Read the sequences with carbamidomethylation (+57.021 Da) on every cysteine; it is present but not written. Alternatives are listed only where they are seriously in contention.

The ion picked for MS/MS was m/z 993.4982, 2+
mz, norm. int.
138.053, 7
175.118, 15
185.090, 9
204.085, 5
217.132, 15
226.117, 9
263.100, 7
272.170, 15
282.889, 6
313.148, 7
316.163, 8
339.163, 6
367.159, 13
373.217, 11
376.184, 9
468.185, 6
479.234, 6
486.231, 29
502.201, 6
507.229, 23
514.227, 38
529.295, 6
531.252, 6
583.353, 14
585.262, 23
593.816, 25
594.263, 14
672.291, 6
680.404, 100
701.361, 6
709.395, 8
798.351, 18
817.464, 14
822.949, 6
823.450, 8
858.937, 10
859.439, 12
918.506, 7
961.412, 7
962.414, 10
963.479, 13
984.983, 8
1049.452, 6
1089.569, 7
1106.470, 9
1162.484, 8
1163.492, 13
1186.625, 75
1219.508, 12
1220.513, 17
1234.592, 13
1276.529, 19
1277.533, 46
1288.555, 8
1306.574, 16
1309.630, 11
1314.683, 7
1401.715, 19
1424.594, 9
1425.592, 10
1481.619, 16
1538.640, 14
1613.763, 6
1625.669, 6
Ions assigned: 175.118 [y1], 272.170 [y2], 373.217 [y3], 583.353 [y5], 680.404 [y6], 817.464 [y7], 918.506 [y8], 1089.569 [y10], 1186.625 [y11], 593.816 [y11++], 1314.683 [y12], 1401.715 [y13], 701.361 [y13++], 858.937 [y16++], 367.159 [b4], 514.227 [b5], 585.262 [b6], 672.291 [b7], 1306.574 [b13], 1613.763 [b16], 1288.555 [b13-H2O], 339.163 [a4], 486.231 [a5], 984.983 [precursor-NH3++], 185.090 [internal SP], 226.117 [internal QP], 313.148 [internal SQP], 316.163 [internal PFA], 507.229 [internal PGNTH], 531.252 [internal PFASQ], 859.439 [y16++ iso1]
Sequence: (pyro)-QASPFASQPGNTHPPITPR, probability 0.99
Chemical formula: C88H132N26O27; Calculated mass: 1984.9755 Da; Source protein: Rho GTPase-activating protein 17 (arhgap17b, A0A671YHQ2); Location: 634-652

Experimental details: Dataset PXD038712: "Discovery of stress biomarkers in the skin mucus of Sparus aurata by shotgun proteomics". The material is from Sparus aurata. Conditions of this sample: material: skin mucus; treatment: hypoxia. Digestion protease: trypsin. For these measurements the instrument was Q Exactive.